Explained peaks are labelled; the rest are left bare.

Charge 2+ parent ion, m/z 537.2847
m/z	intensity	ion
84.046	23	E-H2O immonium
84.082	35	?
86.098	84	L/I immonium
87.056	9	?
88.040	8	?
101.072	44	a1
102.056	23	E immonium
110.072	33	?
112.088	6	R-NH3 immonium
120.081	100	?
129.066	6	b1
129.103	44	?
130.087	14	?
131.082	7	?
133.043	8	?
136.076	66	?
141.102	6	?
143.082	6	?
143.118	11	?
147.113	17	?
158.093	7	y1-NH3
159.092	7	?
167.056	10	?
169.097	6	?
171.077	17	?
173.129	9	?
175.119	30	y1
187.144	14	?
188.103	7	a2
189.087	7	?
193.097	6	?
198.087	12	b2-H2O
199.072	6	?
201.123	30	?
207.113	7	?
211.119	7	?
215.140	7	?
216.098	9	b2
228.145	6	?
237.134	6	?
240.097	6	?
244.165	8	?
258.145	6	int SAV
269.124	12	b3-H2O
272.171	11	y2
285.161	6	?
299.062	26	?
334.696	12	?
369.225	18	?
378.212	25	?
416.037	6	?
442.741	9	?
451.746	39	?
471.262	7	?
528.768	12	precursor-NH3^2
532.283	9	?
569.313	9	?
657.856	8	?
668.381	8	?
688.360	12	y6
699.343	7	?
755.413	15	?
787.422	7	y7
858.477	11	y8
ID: [Carbamidomethyl]-ASAVSELSPR (moderate, 70%); alternatively other (very low, 30%)
Neutral mass: 1072.555 Da

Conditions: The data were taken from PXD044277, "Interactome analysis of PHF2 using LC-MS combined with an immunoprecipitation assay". The sample under study is from Homo sapiens. Sample conditions: strain: HepG2; material: cells; genotype: overexpression of Flag/SBP-tagged PHF2; extract: anti-Flag affinity pull-down; treatment: bait: Flag/SBP-PHF2. Digestion protease: trypsin. The fragmentation method was HCD, and the measurements were made on Q Exactive.